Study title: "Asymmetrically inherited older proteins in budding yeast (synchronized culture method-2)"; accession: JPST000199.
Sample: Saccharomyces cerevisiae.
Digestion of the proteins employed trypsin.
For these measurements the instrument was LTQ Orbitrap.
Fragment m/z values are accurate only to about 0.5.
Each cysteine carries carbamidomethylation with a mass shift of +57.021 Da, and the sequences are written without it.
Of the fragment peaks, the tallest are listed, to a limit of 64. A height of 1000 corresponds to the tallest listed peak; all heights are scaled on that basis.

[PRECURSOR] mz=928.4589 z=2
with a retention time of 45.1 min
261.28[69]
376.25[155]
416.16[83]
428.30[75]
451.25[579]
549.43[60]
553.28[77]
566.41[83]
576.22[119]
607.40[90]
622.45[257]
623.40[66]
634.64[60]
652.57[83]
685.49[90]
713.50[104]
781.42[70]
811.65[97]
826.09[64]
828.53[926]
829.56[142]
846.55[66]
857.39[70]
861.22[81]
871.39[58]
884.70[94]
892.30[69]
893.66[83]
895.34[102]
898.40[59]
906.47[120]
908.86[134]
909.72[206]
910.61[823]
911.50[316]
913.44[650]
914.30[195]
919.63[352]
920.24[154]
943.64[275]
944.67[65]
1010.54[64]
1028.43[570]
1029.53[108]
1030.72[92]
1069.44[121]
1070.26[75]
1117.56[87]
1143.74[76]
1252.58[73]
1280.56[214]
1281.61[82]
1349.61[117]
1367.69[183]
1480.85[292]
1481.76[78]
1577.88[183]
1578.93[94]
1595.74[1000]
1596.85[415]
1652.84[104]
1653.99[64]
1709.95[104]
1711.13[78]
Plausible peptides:
* RGTIATLDDSSYSIDGGK: 0.99
Modifications: none | Molecular formula: C77H126N22O31 | Theoretical neutral mass: 1854.8959 Da | Precursor error: +3.9 ppm | Explained intensity: 64% | Bonds covered: 11 of 17 | Protein match: Glutamate synthase [NADH] (GLT1, Q12680) | Protein's organism: Saccharomyces cerevisiae | Precursor neutral mass: 1854.903 Da | Stretches of unproven order: R1-I4, A5-L7
Peak annotations: 261.28 y3, 376.25 y4, 428.30 b4, 576.22 y6, 685.49 a7, 713.50 b7, 811.65 b8-NH3, 828.53 b8, 829.56 b8 isotope, 895.34 y9-H2O, 913.44 y9, 914.30 y9 isotope, 919.63 p-H2O++, 943.64 b9, 944.67 b9 isotope, 1010.54 y10-H2O, 1028.43 y10, 1029.53 y10 isotope, 1117.56 b11, 1143.74 y11, 1252.58 a12, 1280.56 b12, 1281.61 b12 isotope, 1349.61 b13-H2O, 1367.69 b13, 1480.85 b14, 1481.76 b14 isotope, 1577.88 b15-H2O, 1578.93 b15-H2O isotope, 1595.74 b15, 1596.85 b15 isotope, 1652.84 b16, 1653.99 b16 isotope, 1709.95 b17, 1711.13 b17 isotope